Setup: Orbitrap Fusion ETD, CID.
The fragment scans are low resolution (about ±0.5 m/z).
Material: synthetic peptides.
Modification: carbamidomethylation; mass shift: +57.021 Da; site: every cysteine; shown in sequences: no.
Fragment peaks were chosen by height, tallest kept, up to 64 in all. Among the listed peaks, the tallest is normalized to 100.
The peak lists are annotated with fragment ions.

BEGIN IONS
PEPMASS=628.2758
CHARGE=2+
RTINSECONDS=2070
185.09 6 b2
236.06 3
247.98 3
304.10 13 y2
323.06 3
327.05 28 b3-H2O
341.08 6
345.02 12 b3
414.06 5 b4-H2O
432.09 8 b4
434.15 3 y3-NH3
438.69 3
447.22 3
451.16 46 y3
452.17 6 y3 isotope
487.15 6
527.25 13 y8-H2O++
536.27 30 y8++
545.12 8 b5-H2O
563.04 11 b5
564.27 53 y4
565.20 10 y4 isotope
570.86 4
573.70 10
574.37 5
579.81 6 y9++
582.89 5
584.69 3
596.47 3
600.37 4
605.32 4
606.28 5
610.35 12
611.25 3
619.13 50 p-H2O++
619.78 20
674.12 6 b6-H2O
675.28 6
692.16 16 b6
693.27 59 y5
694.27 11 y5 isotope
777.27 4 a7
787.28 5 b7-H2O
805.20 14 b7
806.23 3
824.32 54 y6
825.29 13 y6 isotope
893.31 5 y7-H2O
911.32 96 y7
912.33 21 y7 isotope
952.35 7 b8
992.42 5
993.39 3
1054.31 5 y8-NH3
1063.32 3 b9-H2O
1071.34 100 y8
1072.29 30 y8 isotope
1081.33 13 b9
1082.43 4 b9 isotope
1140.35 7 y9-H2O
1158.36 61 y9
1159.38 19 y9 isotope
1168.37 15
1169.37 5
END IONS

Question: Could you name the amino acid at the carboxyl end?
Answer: R, arginine.

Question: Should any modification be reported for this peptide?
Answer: The answer is no.

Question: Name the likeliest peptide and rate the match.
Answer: PSCSMELFER (secure, 99%)